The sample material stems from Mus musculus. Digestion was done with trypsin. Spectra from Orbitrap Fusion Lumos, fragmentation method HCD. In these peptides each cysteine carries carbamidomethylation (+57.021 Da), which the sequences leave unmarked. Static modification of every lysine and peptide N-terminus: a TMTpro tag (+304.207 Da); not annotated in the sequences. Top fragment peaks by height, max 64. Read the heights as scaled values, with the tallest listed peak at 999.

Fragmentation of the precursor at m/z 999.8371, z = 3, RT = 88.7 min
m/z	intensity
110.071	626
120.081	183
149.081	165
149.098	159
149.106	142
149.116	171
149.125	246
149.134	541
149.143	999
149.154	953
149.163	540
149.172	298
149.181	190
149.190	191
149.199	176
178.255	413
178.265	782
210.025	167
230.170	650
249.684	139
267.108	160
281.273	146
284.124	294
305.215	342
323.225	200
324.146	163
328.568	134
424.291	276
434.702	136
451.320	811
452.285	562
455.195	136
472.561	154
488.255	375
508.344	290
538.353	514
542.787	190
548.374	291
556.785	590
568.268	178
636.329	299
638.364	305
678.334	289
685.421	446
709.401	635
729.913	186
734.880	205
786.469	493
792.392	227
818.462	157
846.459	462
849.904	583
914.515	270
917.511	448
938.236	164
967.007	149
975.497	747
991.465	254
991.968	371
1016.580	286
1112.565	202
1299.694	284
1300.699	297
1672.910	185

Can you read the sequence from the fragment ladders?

The precursor sits at m/z 999.8371 with charge 3+, so the neutral mass is 2996.489 Da.

y series, reading in from the C-terminus, initial value water plus a proton (19.018):
y1 451.320: +432.302 = K(+304.21)
y2 538.353: +87.033 = S
y3 685.421: +147.068 = F
y4 786.469: +101.048 = T
y5 917.511: +131.042 = M
y6 1016.580: +99.069 = V
y 1299.694: +283.114 = a gap that may be P + W (this step gives no order)
Whole peptide (MH+) minus the last y ion: 1697.80 = a gap, not read here

b series, read from the N-terminus, beginning at a proton (1.007):
b1 452.285: +451.278 = F with the terminal +304.21
b2 638.364: +186.079 = W
b3 709.401: +71.037 = A
b4 846.459: +137.058 = H
b5 975.497: +129.038 = E
b6 1112.565: +137.068 = H

From b 1112.565, y 1299.694 and the neutral mass: 586.25 = a gap, not read here

These singly charged ions give only part of the sequence: FWAHEH<586.25><283.114>VMTFSK.

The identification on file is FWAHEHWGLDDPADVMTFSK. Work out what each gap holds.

Gap 586.25 -> WGLDD (586.239)
Gap 283.114 -> PAD (283.117)
The whole peptide comes to 2996.478 Da, against 2996.489 measured.

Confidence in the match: secure
Fragment ions: {"H immonium": 110.071, "F immonium": 120.081, "int HE": 267.108, "int DPA": 284.124, "intact tag": 305.215, "int HW": 324.146, "a1": 424.291, "y1": 451.320, "b1": 452.285, "b5^2": 488.255, "y2": 538.353, "b6^2": 556.785, "b2": 638.364, "b8^2": 678.334, "y3": 685.421, "b3": 709.401, "b9^2": 734.880, "y4": 786.469, "b10^2": 792.392, "a4": 818.462, "b4": 846.459, "b11^2": 849.904, "y5": 917.511, "b5": 975.497, "b14^2": 991.465, "b14^2 isotope": 991.968, "y6": 1016.580, "b6": 1112.565, "y9": 1299.694, "y9 isotope": 1300.699}